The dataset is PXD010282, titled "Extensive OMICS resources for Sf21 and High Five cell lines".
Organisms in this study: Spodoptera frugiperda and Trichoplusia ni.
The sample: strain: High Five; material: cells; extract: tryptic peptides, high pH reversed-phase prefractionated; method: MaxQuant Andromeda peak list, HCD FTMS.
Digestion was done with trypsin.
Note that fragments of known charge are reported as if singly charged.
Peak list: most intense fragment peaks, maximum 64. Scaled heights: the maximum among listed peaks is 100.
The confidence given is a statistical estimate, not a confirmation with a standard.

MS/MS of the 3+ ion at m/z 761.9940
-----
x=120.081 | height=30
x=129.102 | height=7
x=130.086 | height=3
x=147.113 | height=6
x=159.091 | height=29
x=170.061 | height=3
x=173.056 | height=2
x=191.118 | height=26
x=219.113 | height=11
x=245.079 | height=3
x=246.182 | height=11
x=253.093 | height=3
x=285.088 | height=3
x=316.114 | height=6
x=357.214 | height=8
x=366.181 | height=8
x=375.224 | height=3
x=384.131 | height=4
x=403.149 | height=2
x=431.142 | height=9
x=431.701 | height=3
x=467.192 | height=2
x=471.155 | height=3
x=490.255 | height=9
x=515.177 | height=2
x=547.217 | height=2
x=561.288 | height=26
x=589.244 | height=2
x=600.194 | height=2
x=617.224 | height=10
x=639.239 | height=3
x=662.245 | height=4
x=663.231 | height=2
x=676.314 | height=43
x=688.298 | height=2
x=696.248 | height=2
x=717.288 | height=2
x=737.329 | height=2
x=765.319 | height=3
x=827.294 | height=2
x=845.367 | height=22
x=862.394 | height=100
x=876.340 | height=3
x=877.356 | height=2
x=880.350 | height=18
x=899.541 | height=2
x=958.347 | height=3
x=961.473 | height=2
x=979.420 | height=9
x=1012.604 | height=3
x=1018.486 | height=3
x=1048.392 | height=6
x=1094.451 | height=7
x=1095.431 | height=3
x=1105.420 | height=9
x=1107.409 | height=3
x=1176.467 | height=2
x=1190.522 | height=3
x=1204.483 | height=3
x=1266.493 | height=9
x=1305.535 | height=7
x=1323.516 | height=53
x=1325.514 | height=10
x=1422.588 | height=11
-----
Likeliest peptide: AFFMMHDVDGN[Deamidated]GVWDADEVK
Assignment confidence: probable, 95%
Other candidates: nothing close
Modifications: deamidation on N11
Formula: C101H142N24O33S2
Matched intensity: 84%
Bonds covered: 15 of 19
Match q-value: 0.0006
Assignments: [(147.113, "y1"), (246.182, "y2"), (375.224, "y3"), (490.255, "y4"), (561.288, "y5"), (676.314, "y6"), (862.394, "y7"), (431.701, "y7^2"), (961.473, "y8"), (1018.486, "y9"), (1190.522, "y11"), (219.113, "b2"), (366.181, "b3"), (765.319, "b6"), (880.350, "b7"), (979.420, "b8"), (1094.451, "b9"), (1266.493, "b11"), (1323.516, "b12"), (1422.588, "b13"), (129.102, "y1-H2O"), (130.086, "y1-NH3"), (357.214, "y3-H2O"), (845.367, "y7-NH3"), (191.118, "a2"), (737.329, "a6"), (173.056, "DG internal"), (245.079, "DE internal"), (253.093, "HD internal"), (316.114, "ADE internal"), (384.131, "MHD internal"), (431.142, "DADE internal"), (467.192, "HDVD internal"), (515.177, "MMHD internal"), (547.217, "FMMH internal"), (120.081, "immonium F"), (159.091, "immonium W")]